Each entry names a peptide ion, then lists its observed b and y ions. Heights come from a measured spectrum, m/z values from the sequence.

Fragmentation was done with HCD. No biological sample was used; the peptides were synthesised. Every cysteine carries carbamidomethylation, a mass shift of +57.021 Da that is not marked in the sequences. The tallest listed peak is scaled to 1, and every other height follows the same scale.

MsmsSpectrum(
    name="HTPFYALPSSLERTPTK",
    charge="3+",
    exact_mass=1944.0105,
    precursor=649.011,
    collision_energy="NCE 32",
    productMz=[147.113,239.114,301.685,345.213,359.171,483.235,509.780,558.306,602.362,614.848,646.298,650.367,717.336,731.405,731.899,805.433,830.420,844.489,849.436,853.959,904.483,931.521,1018.553,1115.605,1228.690,1299.727,1462.790],
    intensity=[0.240,0.720,0.020,0.070,0.030,0.080,0.020,0.640,0.080,0.080,0.120,0.030,0.190,0.100,0.080,0.040,0.140,0.090,0.050,0.310,0.050,0.170,0.210,1.000,0.090,0.060,0.030],
    ion=["y1","b2","y5++","y3","b6++","b4","y9++","y10++","y5","y11++","b5","y12++","b6","y6","y13++","y14++","b7","y7","b15++","y15++","y16++","y8","y9","y10","y11","y12","y13"]
)

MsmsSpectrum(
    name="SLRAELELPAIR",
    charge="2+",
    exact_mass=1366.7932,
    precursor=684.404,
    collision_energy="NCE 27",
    productMz=[175.119,201.123,357.224,428.262,456.293,505.287,540.806,557.304,569.377,584.346,670.388,698.420,799.431,811.504,912.515,940.546,1011.583,1080.605,1193.689],
    intensity=[1.000,0.170,0.410,0.060,0.360,0.070,0.070,0.420,0.990,0.100,0.130,0.230,0.930,0.450,0.490,0.160,0.510,0.260,0.400],
    ion=["y1","b2","b3","b4","y4","b9++","b10++","b5","y5","y10++","b6","y6","b7","y7","b8","y8","y9","b10","b11"]
)

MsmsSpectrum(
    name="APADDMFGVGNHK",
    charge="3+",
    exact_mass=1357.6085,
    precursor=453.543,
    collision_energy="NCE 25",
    productMz=[147.113,169.097,228.122,277.656,284.172,306.167,379.701,398.215,445.221,455.236,470.188,502.735,554.305,560.248,595.767,601.229,611.326,644.293,758.394,805.319,889.435,1004.462],
    intensity=[0.053,0.211,0.053,0.105,0.053,0.211,0.132,0.053,0.079,0.763,0.158,0.105,0.211,0.211,1.000,0.369,0.974,0.605,0.237,0.132,0.026,0.026],
    ion=["y1","b2","y4++","y5++","y2","y6++","y7++","y3","y8++","y4","b5","y9++","y5","y10++","y11++","b6","y6","y12++","y7","b8","y8","y9"]
)

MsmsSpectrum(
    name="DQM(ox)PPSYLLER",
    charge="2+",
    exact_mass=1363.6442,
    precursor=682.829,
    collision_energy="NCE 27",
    productMz=[175.119,244.093,304.162,391.128,417.246,439.243,487.769,530.330,561.287,693.393,780.425,877.478,974.531,1121.566],
    intensity=[0.020,0.380,0.020,0.340,0.030,0.070,0.320,0.030,0.230,0.020,0.020,0.140,1.000,0.080],
    ion=["y1","b2","y2","b3","y3","y7++","y8++","y4","y9++","y5","y6","y7","y8","y9"]
)

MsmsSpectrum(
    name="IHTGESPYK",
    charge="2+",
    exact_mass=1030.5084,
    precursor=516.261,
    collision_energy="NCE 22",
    productMz=[147.113,251.150,310.176,352.198,407.229,459.719,494.261,538.262,625.294,680.325,781.373,885.410],
    intensity=[0.070,0.780,0.010,0.120,0.050,0.660,0.080,0.040,0.030,0.170,1.000,0.080],
    ion=["y1","b2","y2","b3","y3","y8++","y4","b5","b6","y6","y7","b8"]
)

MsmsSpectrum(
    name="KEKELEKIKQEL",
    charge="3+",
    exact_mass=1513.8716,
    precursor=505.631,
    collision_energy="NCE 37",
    productMz=[132.102,258.145,261.145,314.687,379.742,386.240,389.203,443.256,499.798,515.282,517.298,565.327,627.874,628.366,630.382,692.396,693.896,757.409,758.477,885.504,887.520,998.588,1000.604,1129.646],
    intensity=[1.000,0.520,0.080,0.080,0.160,0.080,0.160,0.120,0.200,0.160,0.760,0.080,0.240,0.600,0.400,0.120,0.160,0.480,0.440,0.120,0.200,0.360,0.120,0.080],
    ion=["y1","b2","y2","b5++","y6++","b3","y3","b7++","b8++","b4","y4","y9++","b10++","b5","y5","b11++","y11++","b6","y6","b7","y7","b8","y8","y9"]
)

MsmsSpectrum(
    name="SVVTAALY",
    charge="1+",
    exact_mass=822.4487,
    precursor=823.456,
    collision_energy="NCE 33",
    productMz=[182.081,187.108,286.176,295.165,387.224,458.261,529.298,642.382],
    intensity=[0.132,1.000,0.755,0.321,0.528,0.698,0.924,0.340],
    ion=["y1","b2","b3","y2","b4","b5","b6","b7"]
)

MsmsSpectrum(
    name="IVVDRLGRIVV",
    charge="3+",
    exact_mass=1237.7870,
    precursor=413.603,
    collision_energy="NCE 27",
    productMz=[213.160,406.777,455.285,464.290,513.825,563.359],
    intensity=[0.050,0.060,0.020,0.090,1.000,0.640],
    ion=["b2","y7++","b8++","y8++","y9++","y10++"]
)